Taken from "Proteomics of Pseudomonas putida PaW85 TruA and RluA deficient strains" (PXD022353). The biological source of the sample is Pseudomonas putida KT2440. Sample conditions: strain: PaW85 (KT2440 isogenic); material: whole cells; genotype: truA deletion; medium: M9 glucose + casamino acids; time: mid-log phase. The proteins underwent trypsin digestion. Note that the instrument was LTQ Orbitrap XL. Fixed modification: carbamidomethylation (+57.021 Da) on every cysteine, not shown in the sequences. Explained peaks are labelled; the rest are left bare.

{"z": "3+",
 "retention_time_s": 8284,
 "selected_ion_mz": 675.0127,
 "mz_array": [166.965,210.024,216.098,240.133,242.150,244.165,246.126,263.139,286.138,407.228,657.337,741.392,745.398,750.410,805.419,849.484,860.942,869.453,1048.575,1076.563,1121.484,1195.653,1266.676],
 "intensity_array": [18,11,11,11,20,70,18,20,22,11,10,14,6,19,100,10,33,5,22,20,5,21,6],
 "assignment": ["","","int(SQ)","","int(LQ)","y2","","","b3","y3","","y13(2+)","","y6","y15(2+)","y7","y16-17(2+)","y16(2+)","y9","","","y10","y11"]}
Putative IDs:
- GDLQGASQAFAQVSQKYPK (confident, 99%)
Modified residues: none | Molecular formula: C89H139N25O29 | Calculated monoisotopic mass: 2022.0171 Da | Precursor neutral mass: 2022.016 Da